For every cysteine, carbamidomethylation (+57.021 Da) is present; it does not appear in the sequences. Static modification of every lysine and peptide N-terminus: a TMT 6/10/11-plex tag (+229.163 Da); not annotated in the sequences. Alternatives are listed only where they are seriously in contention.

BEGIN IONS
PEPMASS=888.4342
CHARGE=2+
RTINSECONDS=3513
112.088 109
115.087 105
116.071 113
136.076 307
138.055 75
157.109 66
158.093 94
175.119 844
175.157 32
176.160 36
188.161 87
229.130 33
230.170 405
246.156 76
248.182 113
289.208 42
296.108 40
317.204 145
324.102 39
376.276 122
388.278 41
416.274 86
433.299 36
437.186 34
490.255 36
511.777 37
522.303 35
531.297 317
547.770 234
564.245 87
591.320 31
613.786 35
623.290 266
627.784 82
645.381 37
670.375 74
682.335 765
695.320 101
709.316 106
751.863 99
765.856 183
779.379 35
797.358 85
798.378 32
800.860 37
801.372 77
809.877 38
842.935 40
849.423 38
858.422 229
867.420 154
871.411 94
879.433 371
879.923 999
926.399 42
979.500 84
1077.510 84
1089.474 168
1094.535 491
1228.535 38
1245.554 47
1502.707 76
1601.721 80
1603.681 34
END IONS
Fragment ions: 175.12 y1 +R, 246.16 y2 +A, 522.30 y4 +YL, 682.34 y5 +C, 797.36 y6 +D, 926.40 y7 +E, 1089.47 y8 +Y, 1245.55 y9 +R, 623.29 y9 2+, 317.20 b1 +S, 416.27 b2 +V, 531.30 b3 +D, 979.50 b6 +RYE, 490.26 b6 2+, 1094.54 b7 +D, 547.77 b7 2+, 627.78 b8 2+ +C, 709.32 b9 2+ +Y, 765.86 b10 2+ +L, 1601.72 b11 +A, 801.37 b11 2+, 157.11 y1-H2O, 158.09 y1-NH3, 229.13 y2-NH3, 1228.54 y9-NH3, 670.38 b4-NH3, 1077.51 b7-NH3, 289.21 a1, 388.28 a2, 879.43 precursor-H2O 2+, 879.92 precursor-NH3 2+, 296.11 int(CY-CO), 324.10 int(CY), 437.19 int(CYL), 112.09 immonium R-NH3, 136.08 immonium Y, 230.17 cleaved tag
Shortlist:
#1 SVDRYEDCYLAR (99%)
PTMs: only the fixed ones | Elemental formula: C73[13C]4H119N20[15N]O25S | Theoretical neutral mass: 1774.8511 Da | Mass error: +1.5 ppm | Share of listed intensity explained: 78% | Bond coverage: 11 of 11 | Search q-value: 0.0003 | From protein: Serotransferrin (TF, A0ABI7XZV6) | Species: Felis catus | Precursor neutral mass: 1774.854 Da

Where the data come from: organism=Felis catus. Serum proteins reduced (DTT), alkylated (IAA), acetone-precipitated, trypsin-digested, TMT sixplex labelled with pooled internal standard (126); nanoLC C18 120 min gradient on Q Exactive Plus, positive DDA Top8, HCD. Sample conditions: material: serum. Proteins were digested with trypsin.